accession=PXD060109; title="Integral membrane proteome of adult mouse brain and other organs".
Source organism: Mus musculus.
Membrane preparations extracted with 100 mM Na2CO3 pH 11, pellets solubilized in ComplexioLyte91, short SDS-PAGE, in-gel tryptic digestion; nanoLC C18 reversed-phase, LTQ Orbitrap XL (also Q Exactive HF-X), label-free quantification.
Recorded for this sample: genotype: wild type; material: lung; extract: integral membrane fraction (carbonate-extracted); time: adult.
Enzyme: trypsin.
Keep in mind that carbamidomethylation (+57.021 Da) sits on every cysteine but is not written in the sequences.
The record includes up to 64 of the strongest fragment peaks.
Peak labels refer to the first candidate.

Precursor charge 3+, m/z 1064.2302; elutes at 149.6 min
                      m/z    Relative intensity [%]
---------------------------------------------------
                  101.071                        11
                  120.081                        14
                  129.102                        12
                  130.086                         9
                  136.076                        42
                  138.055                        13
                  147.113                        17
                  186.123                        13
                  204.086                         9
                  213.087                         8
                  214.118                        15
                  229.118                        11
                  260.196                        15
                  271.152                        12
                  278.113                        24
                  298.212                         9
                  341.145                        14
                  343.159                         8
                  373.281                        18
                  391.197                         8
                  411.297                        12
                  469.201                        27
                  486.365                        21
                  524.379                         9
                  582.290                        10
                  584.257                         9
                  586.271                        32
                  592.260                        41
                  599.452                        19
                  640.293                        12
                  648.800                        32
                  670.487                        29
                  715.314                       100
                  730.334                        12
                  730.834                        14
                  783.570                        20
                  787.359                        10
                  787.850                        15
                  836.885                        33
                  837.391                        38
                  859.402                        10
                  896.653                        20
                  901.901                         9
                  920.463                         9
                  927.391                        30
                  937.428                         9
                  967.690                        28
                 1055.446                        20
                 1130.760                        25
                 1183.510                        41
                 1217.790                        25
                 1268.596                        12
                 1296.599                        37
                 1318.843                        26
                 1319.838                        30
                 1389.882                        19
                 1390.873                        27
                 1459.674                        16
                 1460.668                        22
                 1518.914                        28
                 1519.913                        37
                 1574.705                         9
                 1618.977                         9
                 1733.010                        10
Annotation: 101.071 Imm-Q, 129.102 y(1)-H2O, 130.086 y(1)-NH3, 136.076 Imm-Y, 147.113 y(1), 186.123 internal NV-CO, 213.087 internal PD, 214.118 internal NV, 229.118 b(3)++, 260.196 y(2), 271.152 b(2), 278.113 internal YN, 298.212 internal ALL, 341.145 internal PDQ, 343.159 internal NVE, 373.281 y(3), 391.197 internal LYN, 411.297 internal LLAL, 469.201 internal PDQQ, 486.365 y(4), 582.290 internal PDQQL, 586.271 b(4), 592.260 b(9)++, 599.452 y(5), 640.293 b(10)-NH3++, 648.800 b(10)++, 670.487 y(6), 715.314 b(5), 730.334 b(11)++, 730.834 b(11)++ M+1, 783.570 y(7), 787.359 b(12)++, 836.885 b(13)++, 837.391 b(13)++ M+1, 896.653 y(8), 927.391 b(7), 967.690 y(9), 1055.446 b(8), 1130.760 y(10), 1183.510 b(9), 1217.790 y(11), 1268.596 a(10), 1296.599 b(10), 1318.843 y(12), 1319.838 y(12) M+1, 1389.882 y(13), 1459.674 b(11), 1460.668 b(11) M+1, 1518.914 y(14), 1519.913 y(14) M+1
Rank 1: NRWEEPDQQLYNVEATSYALLALLLLK
Assignment confidence: 99%
PTMs: none; Elemental formula: C146H228N36O44; Calculated mass: 3189.6710 Da; Bond coverage: 24 of 26; Organism: Mus musculus; Measured neutral mass: 3189.669 Da